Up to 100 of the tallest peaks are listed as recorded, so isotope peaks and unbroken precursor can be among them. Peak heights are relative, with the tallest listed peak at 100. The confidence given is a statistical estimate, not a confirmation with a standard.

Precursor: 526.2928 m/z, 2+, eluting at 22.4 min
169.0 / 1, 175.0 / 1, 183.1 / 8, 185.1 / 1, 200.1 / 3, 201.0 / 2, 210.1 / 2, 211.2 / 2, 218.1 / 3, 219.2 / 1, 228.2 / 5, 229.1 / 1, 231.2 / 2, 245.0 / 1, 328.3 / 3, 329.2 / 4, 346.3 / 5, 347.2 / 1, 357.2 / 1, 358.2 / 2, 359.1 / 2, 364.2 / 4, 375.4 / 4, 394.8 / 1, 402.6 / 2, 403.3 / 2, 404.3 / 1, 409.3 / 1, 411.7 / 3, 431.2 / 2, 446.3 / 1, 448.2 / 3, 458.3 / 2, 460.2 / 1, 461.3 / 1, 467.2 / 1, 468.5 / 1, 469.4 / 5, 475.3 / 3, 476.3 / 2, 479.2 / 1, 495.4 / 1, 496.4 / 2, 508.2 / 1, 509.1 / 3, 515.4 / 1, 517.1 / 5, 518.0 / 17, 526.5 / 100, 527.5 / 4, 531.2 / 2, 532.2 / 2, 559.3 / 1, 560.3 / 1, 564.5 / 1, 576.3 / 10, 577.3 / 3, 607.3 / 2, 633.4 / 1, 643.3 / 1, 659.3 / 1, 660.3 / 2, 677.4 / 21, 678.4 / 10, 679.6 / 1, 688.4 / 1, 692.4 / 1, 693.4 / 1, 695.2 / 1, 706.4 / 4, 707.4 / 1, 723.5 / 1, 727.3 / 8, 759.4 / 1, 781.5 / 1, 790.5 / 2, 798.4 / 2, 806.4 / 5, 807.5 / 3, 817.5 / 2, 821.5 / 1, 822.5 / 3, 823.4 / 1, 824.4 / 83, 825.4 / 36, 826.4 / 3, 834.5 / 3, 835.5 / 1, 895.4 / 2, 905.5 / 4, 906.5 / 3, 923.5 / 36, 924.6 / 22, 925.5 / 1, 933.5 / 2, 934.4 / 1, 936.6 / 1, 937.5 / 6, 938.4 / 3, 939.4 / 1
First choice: KVFTTEQAK (prob. 0.99)
Modified residues: none; Chemical formula: C47H78N12O15; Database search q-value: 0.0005; Observed mass: 1050.571 Da; Residues the ladder does not order: A8-K9
Ions assigned:
210.1 → b2-H2O+
211.2 → b2-NH3+
218.1 → y2+
228.2 → b2+
328.3 → y3-H2O+
329.2 → y3-NH3+
346.3 → y3+
375.4 → b3+
475.3 → y4+
476.3 → b4+
576.3 → y5+
577.3 → b5+
677.4 → y6+
678.4 → y6+ M+1
706.4 → b6+
707.4 → b6+ M+1
824.4 → y7+
825.4 → y7+ M+1
834.5 → b7+
835.5 → b7+ M+1
923.5 → y8+
924.6 → y8+ M+1

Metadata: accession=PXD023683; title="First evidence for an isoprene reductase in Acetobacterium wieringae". The sample: organism: enrichment culture (Acetobacterium wieringae and Comamonas sp.); material: cells; medium: H2/bicarbonate minimal medium; treatment: isoprene; time: 10 days. Digestion of the proteins employed trypsin. How were the spectra acquired? On Orbitrap Fusion Lumos, using HCD. Fragment m/z values are accurate only to about 0.5.